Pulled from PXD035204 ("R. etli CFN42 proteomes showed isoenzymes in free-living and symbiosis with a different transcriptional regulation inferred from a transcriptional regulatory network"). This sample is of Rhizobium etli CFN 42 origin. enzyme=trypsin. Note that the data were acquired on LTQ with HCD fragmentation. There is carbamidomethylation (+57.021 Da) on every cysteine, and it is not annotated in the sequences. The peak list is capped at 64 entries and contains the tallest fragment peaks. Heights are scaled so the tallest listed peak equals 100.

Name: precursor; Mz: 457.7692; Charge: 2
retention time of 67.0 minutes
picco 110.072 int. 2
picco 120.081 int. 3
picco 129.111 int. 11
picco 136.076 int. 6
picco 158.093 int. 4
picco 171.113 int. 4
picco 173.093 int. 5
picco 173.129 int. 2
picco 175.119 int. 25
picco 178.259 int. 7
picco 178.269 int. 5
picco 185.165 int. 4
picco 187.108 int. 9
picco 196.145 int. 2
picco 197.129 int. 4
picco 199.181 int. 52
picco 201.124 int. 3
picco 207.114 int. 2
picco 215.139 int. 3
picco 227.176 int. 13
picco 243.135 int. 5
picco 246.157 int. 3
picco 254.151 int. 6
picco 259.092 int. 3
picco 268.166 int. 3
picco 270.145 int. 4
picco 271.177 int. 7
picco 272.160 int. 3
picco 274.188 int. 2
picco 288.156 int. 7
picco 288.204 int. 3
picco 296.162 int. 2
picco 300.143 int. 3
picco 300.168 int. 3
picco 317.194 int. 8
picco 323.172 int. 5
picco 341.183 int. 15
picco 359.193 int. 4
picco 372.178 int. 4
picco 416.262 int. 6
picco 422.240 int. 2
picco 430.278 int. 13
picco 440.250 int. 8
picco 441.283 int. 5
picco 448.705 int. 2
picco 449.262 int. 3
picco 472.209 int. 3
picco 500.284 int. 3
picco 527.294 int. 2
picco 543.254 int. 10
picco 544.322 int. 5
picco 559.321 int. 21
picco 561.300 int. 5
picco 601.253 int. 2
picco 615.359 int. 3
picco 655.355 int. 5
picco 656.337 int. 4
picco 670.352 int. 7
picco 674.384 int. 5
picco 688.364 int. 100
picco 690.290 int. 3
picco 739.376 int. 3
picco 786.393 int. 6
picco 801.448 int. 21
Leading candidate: IIEEIAAR (99%)
Modified residues: none; Precursor error: +0.6 ppm; Intensity explained: 56%; Bonds covered: 7 of 7; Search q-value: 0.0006; Taxon: Rhizobium etli; Observed mass: 913.524 Da; Order not fixed by the main ion series: none
Fragment matches: y1-NH3 158.093, y1 175.119, a2 199.181, int IE-CO 215.139, b2 227.176, int IE 243.135, y2 246.157, int EE 259.092, y3-NH3 300.168, y3 317.194, int IEE 372.178, y4 430.278, y5 559.321, y6-H2O 670.352, y6 688.364, y7 801.448